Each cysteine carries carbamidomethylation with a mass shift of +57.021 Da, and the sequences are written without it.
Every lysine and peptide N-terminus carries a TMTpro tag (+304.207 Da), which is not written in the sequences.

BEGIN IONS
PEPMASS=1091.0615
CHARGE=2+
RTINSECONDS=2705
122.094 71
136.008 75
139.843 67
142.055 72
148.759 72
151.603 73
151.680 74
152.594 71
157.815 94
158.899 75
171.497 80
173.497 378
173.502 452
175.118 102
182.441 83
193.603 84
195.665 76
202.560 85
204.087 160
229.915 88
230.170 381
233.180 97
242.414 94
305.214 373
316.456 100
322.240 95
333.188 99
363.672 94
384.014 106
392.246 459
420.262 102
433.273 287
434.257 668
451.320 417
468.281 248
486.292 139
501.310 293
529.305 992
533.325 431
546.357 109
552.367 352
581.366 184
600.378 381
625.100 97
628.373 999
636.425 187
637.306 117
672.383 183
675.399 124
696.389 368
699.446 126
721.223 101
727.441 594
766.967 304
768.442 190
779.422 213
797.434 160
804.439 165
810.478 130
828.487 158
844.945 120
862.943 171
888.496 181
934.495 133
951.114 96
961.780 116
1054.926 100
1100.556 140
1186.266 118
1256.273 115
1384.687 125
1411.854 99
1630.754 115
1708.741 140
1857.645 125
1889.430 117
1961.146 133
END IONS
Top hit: EVYTHFTCATDTK
How sure: high, 99%
Theoretical neutral mass: 2180.1069 Da; Mass error: +0.7 ppm; Bond coverage: 9 of 12; Protein match: Guanine nucleotide-binding protein G(i) subunit alpha-3 (Gnai3, P08753); Protein's organism: Rattus norvegicus
Ion assignments:
305.21 → intact tag
434.26 → b1
451.32 → y1
533.33 → b2
552.37 → y2
696.39 → b3
768.44 → y4
779.42 → b4-H2O
797.43 → b4
934.50 → b5
1100.56 → y7
1384.69 → y9

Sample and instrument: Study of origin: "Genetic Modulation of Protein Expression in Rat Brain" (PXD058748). Taxonomy: Rattus norvegicus. Sample details: material: whole brain. The digest was prepared with trypsin. Precursors were fragmented using HCD; instrument: Orbitrap Fusion.